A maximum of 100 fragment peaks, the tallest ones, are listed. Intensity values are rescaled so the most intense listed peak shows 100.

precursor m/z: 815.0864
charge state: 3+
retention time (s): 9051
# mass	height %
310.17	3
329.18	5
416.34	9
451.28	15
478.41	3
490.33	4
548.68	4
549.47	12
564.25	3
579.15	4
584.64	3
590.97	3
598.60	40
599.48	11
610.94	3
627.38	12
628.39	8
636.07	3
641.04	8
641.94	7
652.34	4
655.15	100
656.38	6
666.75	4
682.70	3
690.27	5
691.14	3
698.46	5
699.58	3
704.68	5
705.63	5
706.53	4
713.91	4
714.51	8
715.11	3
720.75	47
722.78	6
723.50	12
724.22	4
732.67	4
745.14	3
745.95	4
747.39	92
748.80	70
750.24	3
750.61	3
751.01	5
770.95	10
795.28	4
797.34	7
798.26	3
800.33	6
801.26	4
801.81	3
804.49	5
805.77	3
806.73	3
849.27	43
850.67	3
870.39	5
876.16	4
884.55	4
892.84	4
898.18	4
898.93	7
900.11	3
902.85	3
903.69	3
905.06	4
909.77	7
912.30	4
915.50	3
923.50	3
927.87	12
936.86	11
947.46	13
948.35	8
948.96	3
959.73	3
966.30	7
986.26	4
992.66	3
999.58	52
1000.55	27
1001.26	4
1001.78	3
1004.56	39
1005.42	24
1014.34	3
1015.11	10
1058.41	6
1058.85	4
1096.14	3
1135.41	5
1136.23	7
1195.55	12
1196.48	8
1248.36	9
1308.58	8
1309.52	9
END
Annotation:
| m/z | ion |
|---|---|
| 329.18 | y3 |
| 416.34 | y4 |
| 747.39 | y7 |
| 947.46 | y9 |
| 1004.56 | y10 |
| 999.58 | b5 |
| 1195.55 | b7 |
| 598.60 | b7(2+) |
| 1308.58 | b8 |
| 655.15 | b8(2+) |
| 720.75 | b9(2+) |
| 748.80 | b10(2+) |
| 849.27 | b12(2+) |
| 948.35 | y9 13C |
| 1000.55 | b5 13C |
| 1005.42 | y10 13C |
| 1196.48 | b7 13C |
First choice: (tmtpro)-FFDVWPVLMGEAPAYSGPR (confident, 99%)
Modifications: a TMTpro tag on the N-terminus
Molecular formula: C110[13C]7H168N24[15N]2O29S
Error: +0.3 ppm
Bond coverage: 8 of 18
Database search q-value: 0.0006

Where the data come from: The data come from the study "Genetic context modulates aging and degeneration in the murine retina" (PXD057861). Organism: Mus musculus. The sample: material: retina; mixed conditions: nine mouse strains at 4, 12 and 18 months, both sexes, plus pooled carrier channel. The proteins underwent trypsin digestion. Instrument = Orbitrap Eclipse; fragmentation = CID. The fragment scans are low resolution (about ±0.5 m/z).